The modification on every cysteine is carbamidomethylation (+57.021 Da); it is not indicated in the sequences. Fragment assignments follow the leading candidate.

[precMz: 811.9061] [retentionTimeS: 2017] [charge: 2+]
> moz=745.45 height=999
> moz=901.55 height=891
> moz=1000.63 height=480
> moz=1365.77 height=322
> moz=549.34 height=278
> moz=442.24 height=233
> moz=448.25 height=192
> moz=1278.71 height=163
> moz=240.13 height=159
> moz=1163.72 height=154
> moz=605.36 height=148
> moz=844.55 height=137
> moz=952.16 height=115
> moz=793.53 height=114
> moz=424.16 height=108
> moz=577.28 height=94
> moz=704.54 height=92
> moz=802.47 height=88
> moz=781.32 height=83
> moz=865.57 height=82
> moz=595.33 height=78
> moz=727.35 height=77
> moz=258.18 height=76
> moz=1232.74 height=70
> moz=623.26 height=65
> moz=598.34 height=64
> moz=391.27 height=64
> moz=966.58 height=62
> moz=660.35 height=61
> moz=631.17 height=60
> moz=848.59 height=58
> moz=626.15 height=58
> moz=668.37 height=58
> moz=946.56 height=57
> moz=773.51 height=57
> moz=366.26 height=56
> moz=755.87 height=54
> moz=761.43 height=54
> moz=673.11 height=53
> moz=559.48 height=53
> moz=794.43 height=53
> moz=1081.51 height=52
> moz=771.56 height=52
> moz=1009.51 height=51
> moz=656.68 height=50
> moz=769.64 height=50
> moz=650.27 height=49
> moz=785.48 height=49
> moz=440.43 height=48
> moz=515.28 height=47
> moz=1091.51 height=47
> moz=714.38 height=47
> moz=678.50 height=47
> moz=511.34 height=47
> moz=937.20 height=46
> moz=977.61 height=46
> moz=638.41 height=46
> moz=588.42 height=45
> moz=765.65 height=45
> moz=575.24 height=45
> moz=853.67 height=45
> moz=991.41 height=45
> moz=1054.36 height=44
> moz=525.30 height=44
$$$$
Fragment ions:
391.27 y3 +PFK
448.25 y4 +G
549.34 y5 +T
745.45 y7 +PV
844.55 y8 +V
901.55 y9 +G
1000.63 y10 +V
1163.72 y11 +Y
1278.71 y12 +D
1365.77 y13 +S
258.18 b2 +EQ
623.26 b5 +SDY
1232.74 b12
240.13 b2-H2O
442.24 b4-H2O
605.36 b5-H2O
761.43 b7-H2O
595.33 a5
Ranking:
1. EQSDYVGVPVTGPFK | confident
Modifications: none | Formula: C74H111N17O24 | Calculated mass: 1621.7988 Da | Precursor mass error: -0.7 ppm | Explained intensity: 62% | Bonds covered: 10 of 14 | Stretches of unproven order: E1-Q2, P9-V10, P13-K15

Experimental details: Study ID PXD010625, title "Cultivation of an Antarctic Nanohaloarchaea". Conditions of this sample: run type: fraction series; organism: Candidatus Nanohaloarchaeum antarcticus with Halorubrum lacusprofundi (enrichment co-culture); material: cells (whole cell protein extract); extract: SDS-PAGE gel slice, in-gel trypsin digest; fraction: gel slice 95-175 kDa. Digestion enzyme: trypsin. Spectra were acquired on Orbitrap Fusion Lumos. Expect fragment mass errors of up to 0.5 m/z.